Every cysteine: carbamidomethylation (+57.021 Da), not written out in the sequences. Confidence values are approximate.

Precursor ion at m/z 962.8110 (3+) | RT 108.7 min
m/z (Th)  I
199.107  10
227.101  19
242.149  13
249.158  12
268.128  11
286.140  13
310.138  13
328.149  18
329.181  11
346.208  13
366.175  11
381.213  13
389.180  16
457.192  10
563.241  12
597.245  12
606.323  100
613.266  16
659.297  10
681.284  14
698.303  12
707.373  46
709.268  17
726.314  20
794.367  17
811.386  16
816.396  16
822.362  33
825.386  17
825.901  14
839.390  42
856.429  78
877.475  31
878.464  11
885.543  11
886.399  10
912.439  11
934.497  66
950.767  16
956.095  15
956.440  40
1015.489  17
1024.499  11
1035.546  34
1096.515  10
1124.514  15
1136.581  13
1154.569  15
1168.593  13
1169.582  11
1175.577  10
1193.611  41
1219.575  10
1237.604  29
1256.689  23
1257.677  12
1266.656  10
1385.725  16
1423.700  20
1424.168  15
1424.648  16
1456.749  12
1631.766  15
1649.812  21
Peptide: LYGYDNIPSTLPETEGTTGGLTPYQAK (99%)
Mods: none | Elemental formula: C129H196N30O45 | Precursor mass error: +4.9 ppm | Matched intensity: 54% | Protein match: Phenylalanine--tRNA ligase beta subunit (pheT, A0ABM5LZQ7) | Protein's organism: Bacillus atrophaeus | Measured neutral mass: 2885.411 Da | Order taken from the database: L1-N6, P8-T10, P12-E13, T14-E15, G20-L21, P23-Y24, Q25-K27
Fragment matches: 606.323 (y5); 934.497 (y9); 707.373 (y6); 839.390 (b7); 1193.611 (y12); 1035.546 (y10); 822.362 (b7-NH3); 877.475 (y8); 1237.604 (b11); 1649.812 (y16); 726.314 (b6); 1423.700 (y14); 227.101 (int(PE)); 328.149 (int(PET)); 816.396 (y16-H2O++); 389.180 (int(PYQ)); 1124.514 (b10); 1136.581 (y11); 286.140 (int(PST)); 310.138 (int(PET-H2O)); 346.208 (y3); 249.158 (a2); 268.128 (int(PST-H2O)); 329.181 (y3-NH3); 1024.499 (y20++); 457.192 (int(PETE)); 199.107 (int(TP))

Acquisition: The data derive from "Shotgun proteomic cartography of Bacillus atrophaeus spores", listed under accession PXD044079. Source species: Bacillus atrophaeus ATCC 9372. Sample details: strain: ATCC 9372; material: spores; extract: SDS-PAGE single band, trypsin digest. Protein digestion was performed with trypsin. Recorded on Q Exactive HF.